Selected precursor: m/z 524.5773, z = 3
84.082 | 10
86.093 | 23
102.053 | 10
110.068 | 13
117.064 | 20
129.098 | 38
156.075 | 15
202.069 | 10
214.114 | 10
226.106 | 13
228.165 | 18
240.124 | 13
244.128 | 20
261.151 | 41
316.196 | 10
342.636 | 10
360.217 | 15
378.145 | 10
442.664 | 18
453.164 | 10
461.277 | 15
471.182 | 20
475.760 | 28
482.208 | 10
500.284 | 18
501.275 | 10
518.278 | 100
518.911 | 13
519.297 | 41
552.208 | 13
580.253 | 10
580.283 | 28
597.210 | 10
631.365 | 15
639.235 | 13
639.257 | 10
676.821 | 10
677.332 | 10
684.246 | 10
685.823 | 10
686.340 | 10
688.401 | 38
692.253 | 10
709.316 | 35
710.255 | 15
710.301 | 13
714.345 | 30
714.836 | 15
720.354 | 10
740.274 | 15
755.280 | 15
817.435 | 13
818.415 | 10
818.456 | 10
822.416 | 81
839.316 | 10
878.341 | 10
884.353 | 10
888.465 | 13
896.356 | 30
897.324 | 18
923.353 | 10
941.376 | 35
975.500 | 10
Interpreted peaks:
261.151: y2
360.217: y3
461.277: y4
518.278: y5
631.365: y6
316.196: y6^2+
688.401: y7
817.435: y8
888.465: y9
975.500: y10
685.823: y13^2+
714.345: y14^2+
597.210: b5
684.246: b6
342.636: b6^2+
755.280: b7
378.145: b7^2+
884.353: b8
442.664: b8^2+
941.376: b9
471.182: b9^2+
129.098: y1-H2O
244.128: y2-NH3
500.284: y5-H2O
501.275: y5-NH3
676.821: y13-H2O^2+
677.332: y13-NH3^2+
923.353: b9-H2O
117.064: a1
518.911: parent-NH3^3+
214.114: internal VN
453.164: internal GEEH
84.082: K-NH3 immonium
86.093: L/I immonium
102.053: E immonium
110.068: H immonium
714.836: y14^2+ M+1
Peptide candidates: {"(cam)-SGEEHSAEGLGTVNK": "55%", "SGEEH(cam)SAEGLGTVNK": "20%", "something else": "25%"}
Positional isomers that this scan does not fully resolve.
Observed mass: 1570.710 Da

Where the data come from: The sample: organism: Helicobacter pylori. Enzymatic digestion was performed using trypsin.